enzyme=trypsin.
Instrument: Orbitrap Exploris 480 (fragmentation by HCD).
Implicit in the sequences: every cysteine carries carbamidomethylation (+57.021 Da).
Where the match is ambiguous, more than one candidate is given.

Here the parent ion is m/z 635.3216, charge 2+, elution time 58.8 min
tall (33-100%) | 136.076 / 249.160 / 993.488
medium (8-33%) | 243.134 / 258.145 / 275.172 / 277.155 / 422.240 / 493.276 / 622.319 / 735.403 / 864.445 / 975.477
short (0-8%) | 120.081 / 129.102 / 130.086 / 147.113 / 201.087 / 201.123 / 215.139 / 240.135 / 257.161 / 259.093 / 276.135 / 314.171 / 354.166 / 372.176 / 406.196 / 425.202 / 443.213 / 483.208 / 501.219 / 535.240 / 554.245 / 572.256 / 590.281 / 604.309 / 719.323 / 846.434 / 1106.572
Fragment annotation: 147.113 is y1 +K, 275.172 is y2 +Q, 422.240 is y3 +F, 493.276 is y4 +A, 622.319 is y5 +E, 735.403 is y6 +L, 864.445 is y7 +E, 993.488 is y8 +E, 1106.572 is y9 +I, 277.155 is b2 +YI, 406.196 is b3 +E, 535.240 is b4 +E, 129.102 is y1-H2O, 130.086 is y1-NH3, 257.161 is y2-H2O, 258.145 is y2-NH3, 604.309 is y5-H2O, 846.434 is y7-H2O, 975.477 is y8-H2O, 249.160 is a2, 201.087 is int EA, 215.139 is int IE-CO, 243.134 is int IE, 259.093 is int EE, 276.135 is int FQ, 314.171 is int LEA, 354.166 is int IEE-H2O, 372.176 is int IEE, 443.213 is int ELEA, 501.219 is int EELE, 120.081 is imm. F, 136.076 is imm. Y
Top hit: YIEELEAFQK [very high, 99%]
PTMs: none
Elemental formula: C59H88N12O19
Monoisotopic mass: 1268.6289 Da
Mass error: -0.2 ppm
Matched intensity: 94%
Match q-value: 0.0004
Stretches of unproven order: none